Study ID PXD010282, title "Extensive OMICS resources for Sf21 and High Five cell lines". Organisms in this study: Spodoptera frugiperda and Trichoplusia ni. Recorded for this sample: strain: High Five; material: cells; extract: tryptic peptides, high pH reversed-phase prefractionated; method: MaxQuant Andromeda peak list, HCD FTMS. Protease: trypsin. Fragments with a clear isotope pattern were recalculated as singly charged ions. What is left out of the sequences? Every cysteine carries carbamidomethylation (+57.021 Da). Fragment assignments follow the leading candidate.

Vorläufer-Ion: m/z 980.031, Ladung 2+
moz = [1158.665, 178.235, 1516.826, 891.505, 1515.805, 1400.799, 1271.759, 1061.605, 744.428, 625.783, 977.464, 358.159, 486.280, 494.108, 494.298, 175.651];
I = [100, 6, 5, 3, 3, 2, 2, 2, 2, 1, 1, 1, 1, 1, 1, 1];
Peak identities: 744.43 y7; 891.51 y8; 1061.61 y10; 1158.67 y11; 1271.76 y12; 1400.80 y13; 1515.81 y14; 358.16 internal LDE
Call: GVSSLDEIPGLFALANVTR
Estimated confidence: 90%
Alternatives: none found
Modified residues: none
Elemental formula: C87H143N23O28
Calculated mass: 1958.0473 Da
Backbone bonds with an ion: 7 of 18
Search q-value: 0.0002
Precursor neutral mass: 1958.047 Da